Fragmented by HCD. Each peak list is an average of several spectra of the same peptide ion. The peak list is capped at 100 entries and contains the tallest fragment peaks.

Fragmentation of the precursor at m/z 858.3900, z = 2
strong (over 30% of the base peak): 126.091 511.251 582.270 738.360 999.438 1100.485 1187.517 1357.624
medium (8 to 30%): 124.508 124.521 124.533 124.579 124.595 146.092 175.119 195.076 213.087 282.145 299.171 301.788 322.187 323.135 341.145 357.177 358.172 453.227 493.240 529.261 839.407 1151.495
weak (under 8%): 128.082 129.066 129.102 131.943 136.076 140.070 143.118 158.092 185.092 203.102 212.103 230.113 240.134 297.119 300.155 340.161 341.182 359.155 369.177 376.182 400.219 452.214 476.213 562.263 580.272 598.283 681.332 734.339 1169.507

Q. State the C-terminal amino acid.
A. It is arginine (R).

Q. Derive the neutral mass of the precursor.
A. Evaluating 2 × (m/z − 1.00728) gives 1714.765 Da.

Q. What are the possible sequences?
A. ETQK[+42.0106]STC[+57.0215]TGVEMFR
Certainty: 0.99

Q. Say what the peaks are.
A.
mz,ion
126.091,imm. K(ac)-NH3
143.118,imm. K(ac)
158.092,y1-NH3+
175.119,y1+
203.102,a2+
212.103,internal TQ-H2O
213.087,b2-H2O+
230.113,internal TQ
299.171,internal QK[+42.0106]
322.187,y2+
341.145,b3-H2O+
359.155,b3+
400.219,internal TQK[+42.0106]
453.227,y3+
511.251,b4-H2O+
529.261,b4+
582.270,y4+
598.283,b5-H2O+
681.332,y5+
734.339,y12-H2O++
738.360,y6+
839.407,y7+
999.438,y8+
1100.485,y9+
1169.507,y10-H2O+
1187.517,y10+
1357.624,y11+

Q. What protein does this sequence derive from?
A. Elongation factor Tu 2 (tufB, P0CE48), residues 250 to 263; it is shared, with other genes numbering 1.

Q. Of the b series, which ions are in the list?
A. b3 and b4.

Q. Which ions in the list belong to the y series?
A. y1, y2, y3, y4, y5, y6, y7, y8, y9, y10 and y11.

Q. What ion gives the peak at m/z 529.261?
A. m/z 529.261: b4+, the first 4 residues (ETQK), charge 1+.